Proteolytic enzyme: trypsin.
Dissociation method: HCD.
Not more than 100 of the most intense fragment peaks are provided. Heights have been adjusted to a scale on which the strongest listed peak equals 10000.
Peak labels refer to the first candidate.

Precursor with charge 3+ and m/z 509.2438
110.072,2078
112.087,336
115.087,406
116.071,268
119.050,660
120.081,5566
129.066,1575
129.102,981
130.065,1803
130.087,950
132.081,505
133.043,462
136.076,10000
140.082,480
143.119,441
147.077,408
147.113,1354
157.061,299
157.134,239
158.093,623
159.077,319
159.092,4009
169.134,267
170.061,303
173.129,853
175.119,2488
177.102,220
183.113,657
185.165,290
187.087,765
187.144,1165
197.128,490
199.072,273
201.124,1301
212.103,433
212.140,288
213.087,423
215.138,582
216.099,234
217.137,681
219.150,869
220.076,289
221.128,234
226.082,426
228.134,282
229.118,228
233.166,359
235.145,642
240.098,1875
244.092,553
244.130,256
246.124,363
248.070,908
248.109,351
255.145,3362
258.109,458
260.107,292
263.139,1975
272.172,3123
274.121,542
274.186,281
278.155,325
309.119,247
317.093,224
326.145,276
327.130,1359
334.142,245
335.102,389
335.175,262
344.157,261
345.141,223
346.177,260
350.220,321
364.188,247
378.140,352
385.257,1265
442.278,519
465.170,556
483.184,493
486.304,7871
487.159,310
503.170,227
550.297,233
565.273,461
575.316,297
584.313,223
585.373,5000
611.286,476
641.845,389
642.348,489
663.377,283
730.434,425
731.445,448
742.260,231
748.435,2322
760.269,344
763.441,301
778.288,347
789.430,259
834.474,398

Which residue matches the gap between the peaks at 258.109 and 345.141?
A residue mass of 87.032, that of serine (S), matches the observed gap of 87.032.

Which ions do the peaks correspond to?
imm. Y 136.076, y4+ 486.304, y5+ 585.373, imm. W 159.092, y2-NH3+ 255.145, y2+ 272.172, y1+ 175.119, y6+ 748.435, internal YV 263.139, b2-H2O+ 240.098, b3-H2O+ 327.130, internal VT 201.124, y3+ 385.257, internal TI-CO 187.144, internal SC[Carbamidomethyl] 248.070, internal VT-CO 173.129, internal VT-H2O 183.113, y4-NH3++ 235.145, y1-NH3+ 158.093, internal TI 215.138, internal SW 274.121, internal TI-H2O 197.128, imm. C(cam) 133.043, b2+ 258.109, internal SC[Carbamidomethyl]S 335.102, internal SW-CO 246.124, b6+ 778.288, b6-H2O+ 760.269, imm. R-NH3 112.087, b4-H2O+ 487.159, internal SC[Carbamidomethyl]-CO 220.076, internal YVT-H2O 346.177, internal YVT 364.188, internal QS 216.099, internal SC[Carbamidomethyl]S-H2O 317.093, b3+ 345.141

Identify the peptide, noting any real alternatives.
EQSC[Carbamidomethyl]SWYVTIPR (99%)

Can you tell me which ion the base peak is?
It is imm. Y at m/z 136.076: the immonium ion of tyrosine.

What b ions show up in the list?
b2, b3 and b6.